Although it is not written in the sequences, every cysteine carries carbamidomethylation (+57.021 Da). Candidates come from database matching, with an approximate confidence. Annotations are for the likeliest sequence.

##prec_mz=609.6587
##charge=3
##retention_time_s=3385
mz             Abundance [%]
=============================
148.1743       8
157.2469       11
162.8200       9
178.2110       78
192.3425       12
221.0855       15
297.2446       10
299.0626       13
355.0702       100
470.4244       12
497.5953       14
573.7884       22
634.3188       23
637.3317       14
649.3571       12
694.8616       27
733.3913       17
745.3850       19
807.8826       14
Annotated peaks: 694.8616 y11++; 634.3188 y5; 573.7884 y10++; 745.3850 y12++; 733.3913 y6
Possible sequences: {"(-17.03)-QILTK(+114.04)GEVQVSDKER": "90%"}
Mods: cyclisation to pyroglutamate on the N-terminus and a diglycine remnant of ubiquitin on K5
Molecular formula: C77H131N23O28
Precursor mass error: +0.5 ppm
Explained intensity: 25%
Backbone bonds with an ion: 5 of 14
From protein: Ribosome maturation protein SBDS (SBDS, Q9Y3A5)
Organism: Homo sapiens
Neutral mass: 1825.954 Da
Order taken from the database: Q1-L3, G6-Q9, S11-R15

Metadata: Derived from Homo sapiens. Experimental condition: strain: HEK293T; material: cells; extract: K-ε-GG ubiquitin remnant peptide enrichment. The protein sample was treated with trypsin for digestion. MS instrument: Orbitrap Fusion Lumos | fragmentation: HCD.